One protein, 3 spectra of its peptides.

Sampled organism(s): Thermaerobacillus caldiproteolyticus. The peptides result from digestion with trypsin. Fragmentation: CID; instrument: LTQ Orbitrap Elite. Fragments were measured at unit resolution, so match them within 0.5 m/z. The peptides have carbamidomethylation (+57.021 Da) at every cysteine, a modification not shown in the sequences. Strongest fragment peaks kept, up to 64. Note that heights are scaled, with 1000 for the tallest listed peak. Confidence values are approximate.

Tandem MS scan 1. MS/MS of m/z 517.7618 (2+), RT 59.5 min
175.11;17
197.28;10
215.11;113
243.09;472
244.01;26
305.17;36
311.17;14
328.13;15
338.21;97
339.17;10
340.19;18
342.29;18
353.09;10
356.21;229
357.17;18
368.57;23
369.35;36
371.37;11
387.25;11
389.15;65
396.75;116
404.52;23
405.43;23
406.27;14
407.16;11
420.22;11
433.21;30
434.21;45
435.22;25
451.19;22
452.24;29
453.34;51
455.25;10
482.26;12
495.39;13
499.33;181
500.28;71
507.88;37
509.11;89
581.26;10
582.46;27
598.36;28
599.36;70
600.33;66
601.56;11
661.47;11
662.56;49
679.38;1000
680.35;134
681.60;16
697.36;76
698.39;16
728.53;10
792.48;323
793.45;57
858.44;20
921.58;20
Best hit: IEIPEDYR (0.99)
Interpreted peaks:
175.11;17 n/a
197.28;10 n/a
215.11;113 a2
243.09;472 b2
244.01;26 n/a
305.17;36 n/a
311.17;14 n/a
328.13;15 n/a
338.21;97 y2 or b3-H2O
339.17;10 n/a
340.19;18 n/a
342.29;18 n/a
353.09;10 n/a
356.21;229 b3
357.17;18 b3 isotope
368.57;23 n/a
369.35;36 n/a
371.37;11 n/a
387.25;11 n/a
389.15;65 n/a
396.75;116 y6^2
404.52;23 n/a
405.43;23 n/a
406.27;14 n/a
407.16;11 n/a
420.22;11 n/a
433.21;30 n/a
434.21;45 n/a
435.22;25 n/a
451.19;22 n/a
452.24;29 n/a
453.34;51 n/a
455.25;10 n/a
482.26;12 n/a
495.39;13 n/a
499.33;181 n/a
500.28;71 n/a
507.88;37 n/a
509.11;89 precursor-H2O^2
581.26;10 n/a
582.46;27 n/a
598.36;28 n/a
599.36;70 n/a
600.33;66 n/a
601.56;11 n/a
661.47;11 n/a
662.56;49 n/a
679.38;1000 y5
680.35;134 y5 isotope
681.60;16 n/a
697.36;76 b6
698.39;16 b6 isotope
728.53;10 n/a
792.48;323 y6
793.45;57 y6 isotope
858.44;20 n/a
921.58;20 y7

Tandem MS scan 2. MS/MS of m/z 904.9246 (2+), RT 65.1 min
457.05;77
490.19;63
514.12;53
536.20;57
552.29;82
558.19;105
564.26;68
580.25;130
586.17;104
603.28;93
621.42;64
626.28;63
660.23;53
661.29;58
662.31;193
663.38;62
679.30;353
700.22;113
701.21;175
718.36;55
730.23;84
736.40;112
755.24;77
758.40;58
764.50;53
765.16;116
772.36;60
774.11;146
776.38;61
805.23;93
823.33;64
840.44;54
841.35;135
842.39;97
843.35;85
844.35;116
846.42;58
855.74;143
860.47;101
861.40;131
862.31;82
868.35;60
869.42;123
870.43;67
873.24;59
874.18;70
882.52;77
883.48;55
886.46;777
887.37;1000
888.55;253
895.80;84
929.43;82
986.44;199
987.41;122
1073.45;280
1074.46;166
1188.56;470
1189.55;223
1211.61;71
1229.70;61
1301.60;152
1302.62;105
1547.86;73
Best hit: VYSGTLDSGSYVMNSTK (0.99)
Interpreted peaks:
457.05;77 n/a
490.19;63 b5-H2O
514.12;53 n/a
536.20;57 n/a
552.29;82 n/a
558.19;105 n/a
564.26;68 n/a
580.25;130 y5
586.17;104 n/a
603.28;93 b6-H2O
621.42;64 b6
626.28;63 n/a
660.23;53 n/a
661.29;58 y6-H2O
662.31;193 y6-NH3
663.38;62 y6-NH3 isotope
679.30;353 y6
700.22;113 n/a
701.21;175 n/a
718.36;55 b7-H2O
730.23;84 y14^2
736.40;112 b7
755.24;77 n/a
758.40;58 n/a
764.50;53 n/a
765.16;116 n/a
772.36;60 n/a
774.11;146 y15^2
776.38;61 n/a
805.23;93 n/a
823.33;64 b8
840.44;54 n/a
841.35;135 n/a
842.39;97 y7
843.35;85 n/a
844.35;116 n/a
846.42;58 y16-H2O^2
855.74;143 n/a
860.47;101 n/a
861.40;131 n/a
862.31;82 n/a
868.35;60 n/a
869.42;123 n/a
870.43;67 n/a
873.24;59 n/a
874.18;70 n/a
882.52;77 n/a
883.48;55 n/a
886.46;777 n/a
887.37;1000 n/a
888.55;253 n/a
895.80;84 precursor-H2O^2
929.43;82 y8
986.44;199 y9
987.41;122 y9 isotope
1073.45;280 y10
1074.46;166 y10 isotope
1188.56;470 y11
1189.55;223 y11 isotope
1211.61;71 b12-H2O
1229.70;61 b12
1301.60;152 y12
1302.62;105 y12 isotope
1547.86;73 n/a

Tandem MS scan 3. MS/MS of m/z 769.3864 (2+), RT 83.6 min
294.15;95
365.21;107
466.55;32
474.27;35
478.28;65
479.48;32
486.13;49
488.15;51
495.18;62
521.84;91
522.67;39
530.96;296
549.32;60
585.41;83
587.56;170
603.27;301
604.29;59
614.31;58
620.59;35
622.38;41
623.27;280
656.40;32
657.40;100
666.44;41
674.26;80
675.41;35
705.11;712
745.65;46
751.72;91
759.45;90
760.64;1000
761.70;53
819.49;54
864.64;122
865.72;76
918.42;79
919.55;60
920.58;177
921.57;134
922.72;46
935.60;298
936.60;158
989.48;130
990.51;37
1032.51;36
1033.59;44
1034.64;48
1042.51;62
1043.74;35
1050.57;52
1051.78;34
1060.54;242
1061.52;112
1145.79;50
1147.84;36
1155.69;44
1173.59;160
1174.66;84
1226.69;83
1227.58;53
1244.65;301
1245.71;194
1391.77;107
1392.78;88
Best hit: ESRDDAPFAALAFK (0.99)
Interpreted peaks:
294.15;95 y2
365.21;107 y3
466.55;32 n/a
474.27;35 n/a
478.28;65 y4
479.48;32 n/a
486.13;49 n/a
488.15;51 b4
495.18;62 n/a
521.84;91 n/a
522.67;39 n/a
530.96;296 b10^2
549.32;60 y5
585.41;83 b5-H2O
587.56;170 b11^2
603.27;301 b5
604.29;59 b5 isotope
614.31;58 n/a
620.59;35 n/a
622.38;41 n/a
623.27;280 n/a
656.40;32 b6-H2O
657.40;100 b6-NH3
666.44;41 n/a
674.26;80 b6
675.41;35 b6 isotope
705.11;712 y13^2
745.65;46 n/a
751.72;91 n/a
759.45;90 n/a
760.64;1000 precursor-H2O^2
761.70;53 n/a
819.49;54 n/a
864.64;122 y8
865.72;76 y8 isotope
918.42;79 b8
919.55;60 b8 isotope
920.58;177 n/a
921.57;134 n/a
922.72;46 n/a
935.60;298 y9
936.60;158 y9 isotope
989.48;130 b9
990.51;37 b9 isotope
1032.51;36 n/a
1033.59;44 y10-NH3
1034.64;48 n/a
1042.51;62 b10-H2O
1043.74;35 n/a
1050.57;52 y10
1051.78;34 n/a
1060.54;242 b10
1061.52;112 b10 isotope
1145.79;50 n/a
1147.84;36 n/a
1155.69;44 b11-H2O
1173.59;160 b11
1174.66;84 b11 isotope
1226.69;83 b12-H2O
1227.58;53 n/a
1244.65;301 b12
1245.71;194 b12 isotope
1391.77;107 b13 or y13-NH3
1392.78;88 n/a

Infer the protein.
Elongation factor G (fusA, A0A7V9ZAA2).

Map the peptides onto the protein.
IEIPEDYR (197-204), ESRDDAPFAALAFK (301-314), VYSGTLDSGSYVMNSTK (329-345).

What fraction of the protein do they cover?
6%, that is 39 of 692 residues.